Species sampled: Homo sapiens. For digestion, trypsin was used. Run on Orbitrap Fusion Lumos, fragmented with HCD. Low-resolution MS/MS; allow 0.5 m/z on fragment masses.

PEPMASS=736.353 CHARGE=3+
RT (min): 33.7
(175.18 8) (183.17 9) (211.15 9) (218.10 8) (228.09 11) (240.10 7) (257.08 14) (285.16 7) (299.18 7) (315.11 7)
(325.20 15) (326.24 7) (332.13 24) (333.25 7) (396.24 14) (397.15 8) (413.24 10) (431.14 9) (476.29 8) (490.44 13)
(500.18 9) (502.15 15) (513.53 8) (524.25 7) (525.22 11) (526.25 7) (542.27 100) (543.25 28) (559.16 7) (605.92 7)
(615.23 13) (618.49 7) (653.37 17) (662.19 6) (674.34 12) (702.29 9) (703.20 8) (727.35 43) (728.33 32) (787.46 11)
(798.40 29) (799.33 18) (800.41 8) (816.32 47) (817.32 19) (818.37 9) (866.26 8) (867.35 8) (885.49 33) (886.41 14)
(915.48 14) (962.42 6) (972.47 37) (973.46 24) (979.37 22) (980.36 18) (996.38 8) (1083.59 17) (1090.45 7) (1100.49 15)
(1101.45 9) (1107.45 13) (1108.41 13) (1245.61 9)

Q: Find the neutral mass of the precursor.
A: Taking the proton mass 1.00728 off the m/z and then multiplying by 3 gives 2206.037 Da.

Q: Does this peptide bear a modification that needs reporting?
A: None to report.

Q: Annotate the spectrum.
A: {"218.10": "y2", "332.13": "y3", "542.27": "y5", "727.35": "y7", "798.40": "y8", "885.49": "y9", "972.47": "y10", "1100.49": "y11", "211.15": "b2", "500.18": "b5", "615.23": "b6", "702.29": "b7", "816.32": "b8", "979.37": "b9", "1107.45": "b10", "618.49": "b11²⁺", "315.11": "y3-NH3", "524.25": "y5-H2O", "525.22": "y5-NH3", "867.35": "y9-H2O", "605.92": "y12-H2O²⁺", "962.42": "b9-NH3", "1090.45": "b10-NH3", "183.17": "a2", "543.25": "y5 13C", "817.32": "b8 13C", "886.41": "y9 13C", "973.46": "y10 13C", "1101.45": "y11 13C"}

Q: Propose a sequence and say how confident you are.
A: IPSAMDSNYQQSSAGQPINAK, probability 99%

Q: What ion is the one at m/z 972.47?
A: What appears at m/z 972.47 is y10, namely the last 10 residues (SSAGQPINAK), charge 1+.